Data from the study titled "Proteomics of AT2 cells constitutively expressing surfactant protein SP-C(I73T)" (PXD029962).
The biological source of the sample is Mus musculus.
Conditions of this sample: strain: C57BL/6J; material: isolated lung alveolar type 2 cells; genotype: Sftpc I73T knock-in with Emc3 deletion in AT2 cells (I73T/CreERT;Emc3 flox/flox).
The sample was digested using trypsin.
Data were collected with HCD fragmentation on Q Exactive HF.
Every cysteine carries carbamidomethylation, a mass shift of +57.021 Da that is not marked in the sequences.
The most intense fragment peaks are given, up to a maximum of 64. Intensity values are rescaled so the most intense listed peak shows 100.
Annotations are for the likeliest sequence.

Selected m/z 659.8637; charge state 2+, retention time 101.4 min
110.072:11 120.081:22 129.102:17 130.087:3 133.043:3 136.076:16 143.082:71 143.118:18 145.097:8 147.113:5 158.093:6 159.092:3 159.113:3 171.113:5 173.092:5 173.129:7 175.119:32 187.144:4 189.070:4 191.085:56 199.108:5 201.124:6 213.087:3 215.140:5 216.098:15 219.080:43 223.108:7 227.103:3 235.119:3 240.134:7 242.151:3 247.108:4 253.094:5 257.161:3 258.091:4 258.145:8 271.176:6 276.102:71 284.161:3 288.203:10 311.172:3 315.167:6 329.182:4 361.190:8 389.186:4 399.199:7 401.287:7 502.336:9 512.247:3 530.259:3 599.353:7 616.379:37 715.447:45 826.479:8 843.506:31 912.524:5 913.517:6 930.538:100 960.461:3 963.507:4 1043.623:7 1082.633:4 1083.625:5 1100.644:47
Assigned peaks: 143.12 [internal GL-CO] | 158.09 [y_1-NH3] | 171.11 [internal GL] | 173.13 [internal LS-CO] | 175.12 [y_1] | 187.14 [internal TL-CO] | 189.07 [internal MG] | 191.09 [a_2] | 201.12 [internal LS] | 215.14 [internal TL] | 216.10 [internal SQ] | 219.08 [b_2] | 240.13 [internal GLS-H2O] | 258.09 [b_3-H2O] | 258.15 [internal GLS] | 271.18 [y_2-NH3] | 276.10 [b_3] | 288.20 [y_2] | 311.17 [internal LSQ-H2O] | 315.17 [internal SQV] | 329.18 [internal LSQ] | 361.19 [a_4] | 389.19 [b_4] | 401.29 [y_3] | 502.34 [y_4] | 599.35 [y_5-NH3] | 616.38 [y_5] | 715.45 [y_6] | 826.48 [y_7-NH3] | 843.51 [y_7] | 912.52 [y_8-H2O] | 913.52 [y_8-NH3] | 930.54 [y_8] | 1043.62 [y_9] | 1082.63 [y_10-H2O] | 1083.63 [y_10-NH3] | 1100.64 [y_10]
Ranking:
1) SMGLSQVNTLLR: 99%
Error: +4.1 ppm
Share of listed intensity explained: 74%
Bond coverage: 10 of 11
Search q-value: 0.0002
Species: Mus musculus